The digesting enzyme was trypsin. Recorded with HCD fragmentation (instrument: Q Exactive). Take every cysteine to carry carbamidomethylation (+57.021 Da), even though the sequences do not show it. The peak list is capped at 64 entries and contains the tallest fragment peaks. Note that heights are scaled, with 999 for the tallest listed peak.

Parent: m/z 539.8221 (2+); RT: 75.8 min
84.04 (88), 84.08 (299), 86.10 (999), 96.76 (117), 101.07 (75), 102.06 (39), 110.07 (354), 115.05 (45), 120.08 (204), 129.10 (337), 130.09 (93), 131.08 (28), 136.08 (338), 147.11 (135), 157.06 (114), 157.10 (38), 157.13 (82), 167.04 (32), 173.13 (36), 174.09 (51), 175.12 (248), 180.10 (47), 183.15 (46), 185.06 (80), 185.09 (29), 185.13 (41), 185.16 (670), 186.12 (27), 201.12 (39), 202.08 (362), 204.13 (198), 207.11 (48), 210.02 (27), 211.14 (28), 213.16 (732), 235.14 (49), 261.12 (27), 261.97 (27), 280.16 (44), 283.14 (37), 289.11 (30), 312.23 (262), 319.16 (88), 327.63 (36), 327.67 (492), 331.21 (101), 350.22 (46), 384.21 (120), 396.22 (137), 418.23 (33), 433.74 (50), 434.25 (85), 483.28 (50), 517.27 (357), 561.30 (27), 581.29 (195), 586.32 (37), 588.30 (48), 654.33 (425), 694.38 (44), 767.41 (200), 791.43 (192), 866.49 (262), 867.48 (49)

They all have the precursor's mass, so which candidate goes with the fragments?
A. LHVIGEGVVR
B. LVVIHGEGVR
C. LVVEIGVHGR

B, peptide LVVIHGEGVR.

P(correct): 99%
Peak assignments: 84.04 immonium E-H2O; 86.10 immonium L/I; 102.06 immonium E; 110.07 immonium H; 129.10 internal GV-CO; 157.10 internal GV; 175.12 y1; 185.16 a2; 213.16 b2; 312.23 b3; 319.16 y6-NH3 2+; 327.67 y6 2+; 331.21 y3; 350.22 internal VIH; 384.21 y7 2+; 433.74 y8 2+; 483.28 y9 2+; 517.27 y5; 654.33 y6; 767.41 y7; 866.49 y8
Looks chimeric with: SNSPIYVDGK, charge 2, m/z 540.27; its peaks: 147.11 y1; 202.08 b2; 204.13 y2; 289.11 b3; 418.23 y4; 581.29 y5; 694.38 y6; 791.43 y7